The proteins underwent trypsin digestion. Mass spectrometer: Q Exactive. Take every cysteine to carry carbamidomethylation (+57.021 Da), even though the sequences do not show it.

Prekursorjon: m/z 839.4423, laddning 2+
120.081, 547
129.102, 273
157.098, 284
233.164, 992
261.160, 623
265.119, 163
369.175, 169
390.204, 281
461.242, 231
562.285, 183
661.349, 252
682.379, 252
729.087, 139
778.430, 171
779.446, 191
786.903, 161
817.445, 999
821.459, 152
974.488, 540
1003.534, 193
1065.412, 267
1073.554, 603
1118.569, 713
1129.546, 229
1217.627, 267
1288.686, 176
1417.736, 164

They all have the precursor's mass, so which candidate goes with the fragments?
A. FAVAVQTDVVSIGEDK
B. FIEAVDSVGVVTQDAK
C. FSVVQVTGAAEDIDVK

Candidate B, FIEAVDSVGVVTQDAK.

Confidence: secure
Explained peaks: 817.45 is y8+, 233.16 is a2+, 1118.57 is y11+, 261.16 is b2+, 120.08 is imm F, 157.10 is internal VG, 390.20 is b3+, 129.10 is y1-H2O+, 1217.63 is b12+, 661.35 is y6+, 461.24 is b4+, 1003.53 is y10+, 562.29 is y5+, 1288.69 is y13+, 1417.74 is y14+